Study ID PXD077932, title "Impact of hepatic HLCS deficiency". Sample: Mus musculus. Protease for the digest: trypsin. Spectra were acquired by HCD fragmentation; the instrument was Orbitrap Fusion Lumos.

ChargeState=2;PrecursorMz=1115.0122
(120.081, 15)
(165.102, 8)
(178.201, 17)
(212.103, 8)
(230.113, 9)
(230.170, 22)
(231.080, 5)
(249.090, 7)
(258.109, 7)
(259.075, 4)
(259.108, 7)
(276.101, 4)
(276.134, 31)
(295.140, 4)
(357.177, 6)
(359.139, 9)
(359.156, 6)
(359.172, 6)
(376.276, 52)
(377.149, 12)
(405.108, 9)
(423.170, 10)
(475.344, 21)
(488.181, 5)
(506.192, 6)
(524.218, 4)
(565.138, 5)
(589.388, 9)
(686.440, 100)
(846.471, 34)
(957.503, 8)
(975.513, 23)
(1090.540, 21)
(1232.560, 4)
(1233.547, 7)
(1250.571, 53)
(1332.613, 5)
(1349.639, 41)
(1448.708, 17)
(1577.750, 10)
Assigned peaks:
- 376.28: y1 +K[+229.1629]
- 475.34: y2 +V
- 589.39: y3 +N
- 686.44: y4 +P
- 846.47: y5 +C[+57.0215]
- 975.51: y6 +E
- 1090.54: y7 +D
- 1250.57: y8 +C[+57.0215]
- 1349.64: y9 +V
- 1448.71: y10 +V
- 1577.75: y11 +E
- 276.13: b2 +FQ
- 423.17: b3 +M[+15.9949]
- 524.22: b4 +T
- 957.50: y6-H2O
- 1232.56: y8-H2O
- 1233.55: y8-NH3
- 1332.61: y9-NH3
- 259.11: b2-NH3
- 359.17: b3-CH4SO
- 212.10: int. PN
- 230.11: int. TQ
- 231.08: int. M[+15.9949]T-H2O
- 249.09: int. M[+15.9949]T
- 258.11: int. QE
- 276.10: int. QM[+15.9949]
- 357.18: int. QEV
- 359.14: int. QM[+15.9949]T-H2O
- 359.16: int. TQE
- 377.15: int. QM[+15.9949]T
- 405.11: int. C[+57.0215]DE
- 506.19: int. M[+15.9949]TQE
- 565.14: int. C[+57.0215]DEC[+57.0215]
- 120.08: immonium F
- 230.17: cleaved tag
Top candidate: FQM[+15.9949]TQEVVC[+57.0215]DEC[+57.0215]PNVK[+229.1629] 0.99
Theoretical neutral mass: 2228.0115 Da
Precursor error: -0.7 ppm
Matched intensity: 94%
Bond coverage: 14 of 15
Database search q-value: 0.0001
Source protein: DnaJ homolog subfamily B member 11 (Dnajb11, Q99KV1)
Position in protein: 185-200
Species: Mus musculus
Observed mass: 2228.010 Da
Residues the ladder does not order: F1-Q2